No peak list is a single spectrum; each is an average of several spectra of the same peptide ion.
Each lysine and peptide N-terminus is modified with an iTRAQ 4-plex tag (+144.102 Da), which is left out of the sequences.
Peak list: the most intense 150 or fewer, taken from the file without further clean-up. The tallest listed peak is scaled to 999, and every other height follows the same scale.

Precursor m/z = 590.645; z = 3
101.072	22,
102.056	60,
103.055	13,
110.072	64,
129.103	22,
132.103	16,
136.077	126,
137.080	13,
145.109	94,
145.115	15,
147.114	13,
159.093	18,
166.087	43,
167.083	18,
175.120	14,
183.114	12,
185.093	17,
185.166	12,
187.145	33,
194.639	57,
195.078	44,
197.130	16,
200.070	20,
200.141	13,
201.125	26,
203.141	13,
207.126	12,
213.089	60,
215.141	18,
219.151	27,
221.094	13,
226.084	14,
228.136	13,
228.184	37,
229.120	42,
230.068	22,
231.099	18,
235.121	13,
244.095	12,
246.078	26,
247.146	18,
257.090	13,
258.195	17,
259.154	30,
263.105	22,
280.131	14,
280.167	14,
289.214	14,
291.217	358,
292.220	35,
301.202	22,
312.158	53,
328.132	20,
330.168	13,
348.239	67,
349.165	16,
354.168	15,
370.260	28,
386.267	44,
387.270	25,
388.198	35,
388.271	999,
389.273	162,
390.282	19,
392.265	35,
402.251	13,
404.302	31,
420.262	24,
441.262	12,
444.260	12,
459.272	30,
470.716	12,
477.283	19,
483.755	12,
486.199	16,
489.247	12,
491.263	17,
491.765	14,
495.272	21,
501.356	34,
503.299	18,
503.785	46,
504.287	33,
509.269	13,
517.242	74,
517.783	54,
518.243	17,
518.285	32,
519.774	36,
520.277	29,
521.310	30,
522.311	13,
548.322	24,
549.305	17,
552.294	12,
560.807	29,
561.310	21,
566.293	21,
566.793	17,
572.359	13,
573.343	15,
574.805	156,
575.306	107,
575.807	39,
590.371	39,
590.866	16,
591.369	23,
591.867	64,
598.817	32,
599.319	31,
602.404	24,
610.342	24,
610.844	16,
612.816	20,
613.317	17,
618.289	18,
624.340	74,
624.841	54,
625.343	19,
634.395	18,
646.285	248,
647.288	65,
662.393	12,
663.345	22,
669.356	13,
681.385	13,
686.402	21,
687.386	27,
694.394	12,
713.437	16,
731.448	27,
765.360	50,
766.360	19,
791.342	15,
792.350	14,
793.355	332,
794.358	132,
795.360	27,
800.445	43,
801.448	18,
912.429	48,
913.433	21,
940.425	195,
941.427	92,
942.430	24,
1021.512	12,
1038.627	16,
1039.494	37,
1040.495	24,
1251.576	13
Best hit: NEEEFFVETIPK [very high]
Modifications: only the fixed ones; Elemental formula: C76[13C]6H124N16[15N]2O25; Theoretical neutral mass: 1768.9127 Da; Matched intensity: 58%; Bond coverage: 11 of 11; Order not shown by the fragments: none
Assigned peaks: 291.217 y1; 388.271 y2; 194.639 y2(2+); 501.356 y3; 602.404 y4; 731.448 y5; 259.154 b1; 388.198 b2; 517.242 b3; 646.285 b4; 793.355 b5; 940.425 b6; 1039.494 b7; 370.260 y2-H2O; 713.437 y5-H2O; 1251.576 b9-H2O; 489.247 a3; 618.289 a4; 765.360 a5; 912.429 a6; 187.145 internal TI-CO; 197.130 internal TI-H2O; 201.125 internal VE-CO; 213.089 internal ET-H2O; 215.141 internal TI; 219.151 internal FV-CO; 229.120 internal VE; 231.099 internal ET; 247.146 internal FV; 312.158 internal VET-H2O; 330.168 internal VET; 102.056 E immonium; 145.109 cleaved tag; 292.220 y1+i; 389.273 y2+i; 390.282 y2+2i; 518.243 b3+i; 647.288 b4+i; 766.360 a5+i; 794.358 b5+i; 795.360 b5+2i; 913.433 a6+i; 941.427 b6+i; 942.430 b6+2i; 1040.495 b7+i

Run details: Biological source: Plasmodium falciparum. Fragmentation mode: HCD.